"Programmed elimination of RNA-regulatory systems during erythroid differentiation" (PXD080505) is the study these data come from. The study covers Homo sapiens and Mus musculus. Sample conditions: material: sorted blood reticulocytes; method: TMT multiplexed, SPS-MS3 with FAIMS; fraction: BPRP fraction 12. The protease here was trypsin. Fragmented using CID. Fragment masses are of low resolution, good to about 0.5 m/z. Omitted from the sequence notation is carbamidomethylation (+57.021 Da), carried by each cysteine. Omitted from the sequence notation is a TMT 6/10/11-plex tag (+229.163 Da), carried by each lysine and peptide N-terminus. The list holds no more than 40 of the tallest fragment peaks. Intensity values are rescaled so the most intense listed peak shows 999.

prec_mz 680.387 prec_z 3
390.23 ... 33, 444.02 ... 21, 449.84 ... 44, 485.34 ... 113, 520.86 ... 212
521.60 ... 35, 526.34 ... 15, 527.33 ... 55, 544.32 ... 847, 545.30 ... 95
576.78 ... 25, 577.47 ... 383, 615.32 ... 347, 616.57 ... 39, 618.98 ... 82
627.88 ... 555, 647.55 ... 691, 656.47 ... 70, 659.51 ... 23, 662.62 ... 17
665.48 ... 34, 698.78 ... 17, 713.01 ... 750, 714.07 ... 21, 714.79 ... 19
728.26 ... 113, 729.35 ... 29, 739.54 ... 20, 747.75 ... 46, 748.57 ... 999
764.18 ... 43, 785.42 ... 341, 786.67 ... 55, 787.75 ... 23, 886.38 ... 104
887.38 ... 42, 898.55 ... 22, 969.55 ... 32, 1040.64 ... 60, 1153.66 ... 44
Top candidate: ELQGQIAAITGIAPGSQR
Conf.: almost certain
Formula: C85[13C]4H152N25[15N]O28; Calculated mass: 2038.1374 Da; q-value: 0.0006; Protein: Ubiquitin thioesterase OTU1 (Yod1, Q8CB27); Residues: 66-83; Organism: Mus musculus; Observed mass: 2038.139 Da; Order not fixed by the main ion series: E1-I6, T10-G11, P14-G15, S16-R18
Peak identities:
y3	390.23
y5	544.32
y6	615.32
y7	728.26
y9	886.38
y9^2	444.02
b6	898.55
b7	969.55
b7^2	485.34
b8	1040.64
b8^2	520.86
b9	1153.66
b9^2	577.47
b11^2	656.47
b12^2	713.01
b13^2	748.57
b11-H2O^2	647.55
b13-H2O^2	739.54
b10-H2O^2 or y13-H2O^2	618.98
y13^2 or b10^2	627.88
y8 or b5	785.42
y5 isotope	545.30
y7 isotope	729.35
y9 isotope	887.38